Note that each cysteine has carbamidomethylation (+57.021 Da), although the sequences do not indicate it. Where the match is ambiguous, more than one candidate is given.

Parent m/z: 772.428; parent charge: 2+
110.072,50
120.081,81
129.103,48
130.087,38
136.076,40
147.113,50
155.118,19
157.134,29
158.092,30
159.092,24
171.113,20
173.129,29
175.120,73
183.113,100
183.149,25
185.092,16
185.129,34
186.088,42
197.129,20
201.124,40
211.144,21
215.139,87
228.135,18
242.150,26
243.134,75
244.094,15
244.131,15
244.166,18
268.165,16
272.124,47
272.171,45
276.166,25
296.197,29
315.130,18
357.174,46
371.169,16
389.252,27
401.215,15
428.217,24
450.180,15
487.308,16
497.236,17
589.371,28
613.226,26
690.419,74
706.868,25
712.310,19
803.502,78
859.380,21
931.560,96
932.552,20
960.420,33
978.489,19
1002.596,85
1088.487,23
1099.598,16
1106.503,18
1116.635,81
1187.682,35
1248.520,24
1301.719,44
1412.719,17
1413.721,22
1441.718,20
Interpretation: LENANAQLTSLLTR - 99%
Mods: none | Calculated monoisotopic mass: 1542.8366 Da | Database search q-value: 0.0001 | Protein: Structural maintenance of chromosomes protein 3 (smc-3, B2FDA8) | Protein positions: 863-876 | Precursor neutral mass: 1542.841 Da
Explained peaks:
| m/z | ion |
|---|---|
| 175.120 | y1 |
| 276.166 | y2 |
| 389.252 | y3 |
| 589.371 | y5 |
| 690.419 | y6 |
| 803.502 | y7 |
| 931.560 | y8 |
| 1002.596 | y9 |
| 1116.635 | y10 |
| 1187.682 | y11 |
| 1301.719 | y12 |
| 243.134 | b2 |
| 357.174 | b3 |
| 428.217 | b4 |
| 158.092 | y1-NH3 |
| 1099.598 | y10-NH3 |
| 1413.721 | y13-NH3 |
| 706.868 | y13-H2O^2 |
| 215.139 | a2 |
| 173.129 | int. SL-CO |
| 183.113 | int. SL-H2O |
| 186.088 | int. NA |
| 201.124 | int. SL |
| 242.150 | int. QL |
| 244.094 | int. EN |
| 315.130 | int. ENA |
| 371.169 | int. NANA |

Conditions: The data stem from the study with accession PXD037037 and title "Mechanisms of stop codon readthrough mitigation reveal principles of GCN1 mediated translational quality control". The study's record names Caenorhabditis elegans and Homo sapiens. Proteolytic enzyme: trypsin. Setup: Q Exactive HF, HCD.